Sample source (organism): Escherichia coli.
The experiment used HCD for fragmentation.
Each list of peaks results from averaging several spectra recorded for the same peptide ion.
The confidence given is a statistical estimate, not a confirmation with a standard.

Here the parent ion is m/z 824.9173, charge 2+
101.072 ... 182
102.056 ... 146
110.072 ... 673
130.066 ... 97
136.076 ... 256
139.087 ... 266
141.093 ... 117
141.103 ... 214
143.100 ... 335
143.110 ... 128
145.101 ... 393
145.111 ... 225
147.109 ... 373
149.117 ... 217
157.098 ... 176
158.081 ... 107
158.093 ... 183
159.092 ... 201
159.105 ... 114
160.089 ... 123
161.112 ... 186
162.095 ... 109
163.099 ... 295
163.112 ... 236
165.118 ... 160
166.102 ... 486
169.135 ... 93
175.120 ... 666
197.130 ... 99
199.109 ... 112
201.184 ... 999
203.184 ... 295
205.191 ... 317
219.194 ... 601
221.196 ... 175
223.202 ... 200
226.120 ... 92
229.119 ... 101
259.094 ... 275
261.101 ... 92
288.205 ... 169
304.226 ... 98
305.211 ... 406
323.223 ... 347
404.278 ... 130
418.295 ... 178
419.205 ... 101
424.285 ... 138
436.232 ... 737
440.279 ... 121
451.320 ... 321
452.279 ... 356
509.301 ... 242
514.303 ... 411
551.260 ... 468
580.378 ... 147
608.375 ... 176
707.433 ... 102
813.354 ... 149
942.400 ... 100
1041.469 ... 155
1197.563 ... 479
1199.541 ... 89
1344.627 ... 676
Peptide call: (+304.21)-FGVVEFDDNFR [very high, 99%]
Mods: an iTRAQ 8-plex tag on the N-terminus; Calculated mass: 1647.8200 Da; Protein's organism: Escherichia coli; Residues whose order the peaks leave open: F6-D7, N9-F10
Identified fragments:
175.12 y1
436.23 y3
551.26 y4
813.35 y6
942.40 y7
1041.47 y8
1197.56 y10
452.28 b1
509.30 b2
608.38 b3
158.09 y1-NH3
419.21 y3-NH3
424.29 a1
580.38 a3
102.06 immonium E
305.21 cleaved tag